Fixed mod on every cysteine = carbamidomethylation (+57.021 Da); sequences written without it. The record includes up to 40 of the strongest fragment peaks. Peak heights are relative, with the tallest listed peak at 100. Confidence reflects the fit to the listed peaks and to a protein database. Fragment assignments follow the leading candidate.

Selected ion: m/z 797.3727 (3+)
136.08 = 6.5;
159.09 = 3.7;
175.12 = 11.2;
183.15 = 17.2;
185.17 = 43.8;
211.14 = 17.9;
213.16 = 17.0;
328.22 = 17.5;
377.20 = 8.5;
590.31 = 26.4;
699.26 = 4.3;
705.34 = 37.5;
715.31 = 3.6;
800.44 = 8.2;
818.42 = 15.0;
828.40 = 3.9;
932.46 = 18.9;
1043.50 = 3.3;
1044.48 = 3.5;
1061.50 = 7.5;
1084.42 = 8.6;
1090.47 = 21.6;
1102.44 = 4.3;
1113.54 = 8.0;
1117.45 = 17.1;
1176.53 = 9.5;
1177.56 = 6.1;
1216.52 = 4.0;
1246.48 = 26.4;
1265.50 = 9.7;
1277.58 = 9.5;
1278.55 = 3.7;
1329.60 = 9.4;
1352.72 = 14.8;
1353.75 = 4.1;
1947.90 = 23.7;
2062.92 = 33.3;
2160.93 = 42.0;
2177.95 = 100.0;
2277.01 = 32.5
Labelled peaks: {"175.12": "y1", "377.20": "y3", "590.31": "y5", "705.34": "y6", "818.42": "y7", "932.46": "y8", "1061.50": "y9", "1176.53": "y10", "1277.58": "y11", "1947.90": "y16", "2062.92": "y17", "2177.95": "y18", "2277.01": "y19", "213.16": "b2", "1113.54": "b9", "1329.60": "b11", "1043.50": "y9-H2O", "1044.48": "y9-NH3", "2160.93": "y18-NH3", "185.17": "a2", "159.09": "immonium W"}
Sequences that fit:
* LVDDAERQWTDENIDNVAMR (almost certain)
Molecular formula: C99H156N30O37S | Calculated mass: 2389.0968 Da | Share of listed intensity explained: 70% | Bonds covered: 13 of 19 | Protein match: Dynein heavy chain, cytoplasmic (LOC113503403, A0A7E5WLB6) | Species: Trichoplusia ni

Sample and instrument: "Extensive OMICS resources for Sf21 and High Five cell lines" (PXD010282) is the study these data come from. Species listed for the study: Spodoptera frugiperda and Trichoplusia ni. Recorded for this sample: strain: High Five; material: cells; extract: tryptic peptides, high pH reversed-phase prefractionated; method: MaxQuant Andromeda peak list, HCD FTMS. enzyme=trypsin. Where isotope peaks gave a fragment's charge, it was converted to its singly charged m/z.